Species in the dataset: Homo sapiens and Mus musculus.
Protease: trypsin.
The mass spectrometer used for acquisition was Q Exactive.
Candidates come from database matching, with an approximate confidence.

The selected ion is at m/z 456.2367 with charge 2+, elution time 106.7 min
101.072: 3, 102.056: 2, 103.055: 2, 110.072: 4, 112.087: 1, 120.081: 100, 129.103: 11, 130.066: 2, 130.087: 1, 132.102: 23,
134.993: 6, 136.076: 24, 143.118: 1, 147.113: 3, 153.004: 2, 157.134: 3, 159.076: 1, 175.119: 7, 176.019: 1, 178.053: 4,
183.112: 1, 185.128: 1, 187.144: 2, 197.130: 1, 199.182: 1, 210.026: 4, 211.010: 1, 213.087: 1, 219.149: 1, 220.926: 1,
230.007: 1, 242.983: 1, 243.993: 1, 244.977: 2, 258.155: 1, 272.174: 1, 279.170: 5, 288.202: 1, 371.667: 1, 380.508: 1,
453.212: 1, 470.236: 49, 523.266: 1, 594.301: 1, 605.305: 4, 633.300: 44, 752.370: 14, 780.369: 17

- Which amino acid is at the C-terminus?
  That is leucine or isoleucine (L/I).

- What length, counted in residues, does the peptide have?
  A total of 7 residues.

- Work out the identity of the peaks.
  120.08 Imm-F
470.24 b4
633.30 b5
136.08 Imm-Y
132.10 y1
780.37 b6
752.37 a6
279.17 y2
605.31 a5
213.09 internal PD
453.21 b4-NH3
258.16 b2
112.09 Imm-R-NH3

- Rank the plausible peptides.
  RTPDYFL
Assignment confidence: 95%

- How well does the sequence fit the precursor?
  Theoretical m/z 456.2347; mass error +4.4 ppm.

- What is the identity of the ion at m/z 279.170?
  The peak at m/z 279.170 is y2: the last 2 residues (FL), charge 1+.